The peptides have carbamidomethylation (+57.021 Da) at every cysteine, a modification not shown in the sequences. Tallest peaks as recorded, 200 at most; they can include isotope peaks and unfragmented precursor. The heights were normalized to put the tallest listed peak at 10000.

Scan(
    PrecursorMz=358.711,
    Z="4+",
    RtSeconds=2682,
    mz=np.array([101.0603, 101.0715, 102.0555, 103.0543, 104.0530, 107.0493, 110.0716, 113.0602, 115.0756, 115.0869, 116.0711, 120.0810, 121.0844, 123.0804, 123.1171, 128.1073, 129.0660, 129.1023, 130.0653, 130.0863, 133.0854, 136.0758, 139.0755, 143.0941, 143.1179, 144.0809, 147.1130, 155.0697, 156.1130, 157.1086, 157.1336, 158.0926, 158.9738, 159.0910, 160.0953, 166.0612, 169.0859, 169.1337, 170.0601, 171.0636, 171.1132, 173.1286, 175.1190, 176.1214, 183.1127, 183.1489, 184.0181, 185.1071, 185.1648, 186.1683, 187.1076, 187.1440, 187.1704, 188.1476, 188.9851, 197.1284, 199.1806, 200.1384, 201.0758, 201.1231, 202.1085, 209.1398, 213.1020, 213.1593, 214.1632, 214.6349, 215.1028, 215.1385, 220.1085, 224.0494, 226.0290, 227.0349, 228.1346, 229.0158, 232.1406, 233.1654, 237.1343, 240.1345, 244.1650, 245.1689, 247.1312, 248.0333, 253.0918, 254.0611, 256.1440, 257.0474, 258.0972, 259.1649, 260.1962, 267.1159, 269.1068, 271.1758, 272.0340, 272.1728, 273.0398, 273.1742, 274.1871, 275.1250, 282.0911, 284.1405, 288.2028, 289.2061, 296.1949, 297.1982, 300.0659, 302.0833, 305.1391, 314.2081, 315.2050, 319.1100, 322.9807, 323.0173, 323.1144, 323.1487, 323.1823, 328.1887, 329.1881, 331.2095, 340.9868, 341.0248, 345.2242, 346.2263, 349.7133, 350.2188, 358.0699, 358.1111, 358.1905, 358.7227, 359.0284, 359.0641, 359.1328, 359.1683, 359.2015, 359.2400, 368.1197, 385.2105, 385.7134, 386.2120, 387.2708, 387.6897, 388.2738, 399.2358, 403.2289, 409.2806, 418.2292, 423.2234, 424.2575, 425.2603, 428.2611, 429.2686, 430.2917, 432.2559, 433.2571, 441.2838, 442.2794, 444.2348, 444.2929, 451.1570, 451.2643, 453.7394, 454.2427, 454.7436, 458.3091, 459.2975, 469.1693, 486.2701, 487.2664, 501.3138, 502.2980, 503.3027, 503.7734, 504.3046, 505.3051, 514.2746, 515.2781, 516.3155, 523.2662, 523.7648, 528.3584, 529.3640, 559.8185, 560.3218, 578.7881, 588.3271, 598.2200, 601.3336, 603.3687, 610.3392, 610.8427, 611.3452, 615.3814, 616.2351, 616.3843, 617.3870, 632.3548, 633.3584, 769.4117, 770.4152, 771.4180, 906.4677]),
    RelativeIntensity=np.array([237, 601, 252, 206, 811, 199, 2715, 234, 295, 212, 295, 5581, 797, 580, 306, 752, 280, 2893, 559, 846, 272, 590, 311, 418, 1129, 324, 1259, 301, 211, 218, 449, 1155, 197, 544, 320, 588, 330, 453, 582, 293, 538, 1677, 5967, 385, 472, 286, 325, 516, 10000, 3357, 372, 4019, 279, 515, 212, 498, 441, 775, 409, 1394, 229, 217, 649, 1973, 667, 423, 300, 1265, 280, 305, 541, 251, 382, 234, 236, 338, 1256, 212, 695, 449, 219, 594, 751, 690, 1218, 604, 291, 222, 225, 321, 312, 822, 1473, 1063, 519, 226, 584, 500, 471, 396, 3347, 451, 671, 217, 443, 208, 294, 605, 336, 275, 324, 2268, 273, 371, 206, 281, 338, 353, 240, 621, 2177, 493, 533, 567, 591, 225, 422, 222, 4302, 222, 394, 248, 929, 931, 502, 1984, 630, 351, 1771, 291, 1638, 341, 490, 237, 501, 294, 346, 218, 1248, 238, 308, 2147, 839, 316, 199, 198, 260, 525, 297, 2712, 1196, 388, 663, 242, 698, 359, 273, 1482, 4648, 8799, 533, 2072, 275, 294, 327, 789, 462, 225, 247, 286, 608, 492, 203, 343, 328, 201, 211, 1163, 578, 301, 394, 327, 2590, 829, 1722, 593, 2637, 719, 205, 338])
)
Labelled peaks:
185.1648: a2
175.1190: y1
186.1683: a2 iso1
288.2028: y2
110.0716: imm(H)
453.7394: y8^2
769.4117: y7
385.2105: y7^2
213.1593: b2
387.2708: y3
632.3548: y6
501.3138: y5
454.2427: y8^2 iso1
610.3392: y11^2
158.0926: y1-17
271.1758: y2-17
104.0530: imm(M)
770.4152: y7 iso1
296.1949: b3-18
214.1632: b2 iso1
385.7134: y7^2 iso1
559.8185: y10^2
314.2081: b3
633.3584: y6 iso1
610.8427: y11^2 iso1
350.2188: internal LVH
560.3218: y10^2 iso1
289.2061: y2 iso1
454.7436: y8^2 iso2
176.1214: y1 iso1
386.2120: y7^2 iso2
906.4677: y8
611.3452: y11^2 iso2
451.2643: internal TLVH
514.2746: b10-18^2
187.1704: a2 iso2
444.2929: y4
409.2806: b4-18
157.1086: y1-18
297.1982: b3-18 iso1
771.4180: y7 iso2
601.3336: y11-18^2
Proposed peptide: LVTLVHHMGGVIR
Confidence: 99%
Formula: C64H110N20O15S; Theoretical neutral mass: 1430.8180 Da; Explained intensity: 33%; Bonds covered: 10 of 12; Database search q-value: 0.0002; Protein: Protein ECT2 (Ect2, Q07139); Protein's organism: Mus musculus; Observed mass: 1430.815 Da

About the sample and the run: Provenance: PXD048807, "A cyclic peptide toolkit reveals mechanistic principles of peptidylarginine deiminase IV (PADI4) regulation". The sample originates from Mus musculus. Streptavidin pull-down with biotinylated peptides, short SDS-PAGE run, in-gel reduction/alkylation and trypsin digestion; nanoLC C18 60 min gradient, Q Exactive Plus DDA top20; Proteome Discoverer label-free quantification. Recorded for this sample: strain: E14 mouse embryonic stem cells; material: cell lysate; genotype: stable expression of human PADI4; extract: cyclic peptide pull-down. Proteins were proteolysed with trypsin. The fragmentation method was HCD.